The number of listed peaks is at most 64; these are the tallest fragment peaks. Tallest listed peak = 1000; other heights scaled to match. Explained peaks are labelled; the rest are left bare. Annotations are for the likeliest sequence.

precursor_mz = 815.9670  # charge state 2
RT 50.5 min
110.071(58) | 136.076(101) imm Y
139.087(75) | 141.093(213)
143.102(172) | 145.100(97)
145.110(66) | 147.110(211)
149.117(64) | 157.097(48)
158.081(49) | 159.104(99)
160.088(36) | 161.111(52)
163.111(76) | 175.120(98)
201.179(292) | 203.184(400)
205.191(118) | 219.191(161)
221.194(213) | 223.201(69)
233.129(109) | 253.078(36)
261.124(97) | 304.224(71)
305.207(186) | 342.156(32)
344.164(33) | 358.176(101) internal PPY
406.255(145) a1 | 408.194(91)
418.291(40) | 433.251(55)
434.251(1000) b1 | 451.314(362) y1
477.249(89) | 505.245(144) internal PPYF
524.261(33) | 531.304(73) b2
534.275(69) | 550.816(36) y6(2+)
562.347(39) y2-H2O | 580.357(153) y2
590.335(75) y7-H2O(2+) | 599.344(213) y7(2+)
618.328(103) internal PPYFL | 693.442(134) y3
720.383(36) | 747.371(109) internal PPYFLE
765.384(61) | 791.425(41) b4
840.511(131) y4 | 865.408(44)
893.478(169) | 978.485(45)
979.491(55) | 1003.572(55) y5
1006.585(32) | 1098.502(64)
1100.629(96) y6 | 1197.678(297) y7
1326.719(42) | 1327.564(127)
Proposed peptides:
1) [iTRAQ8plex]-EPPYFLEK[iTRAQ8plex] [99%]
Theoretical neutral mass: 1629.9228 Da
Precursor error: -2.0 ppm
Intensity explained: 44%
Bonds covered: 7 of 7
Protein's organism: Sus scrofa
Observed mass: 1629.919 Da
Order taken from the database: none

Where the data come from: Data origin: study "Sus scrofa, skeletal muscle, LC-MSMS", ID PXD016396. The sample is from Sus scrofa domesticus. The sample: run type: fraction series; strain: Duroc x Landrace x Large White crossbred; material: longissimus dorsi skeletal muscle; multiplexed diets: control (1.31% lysine), lysine deficiency (0.83% lysine), lysine rescue, pooled reference; fraction: 12. The proteins had been digested by trypsin. Fragmentation by HCD; spectra measured on Orbitrap Fusion.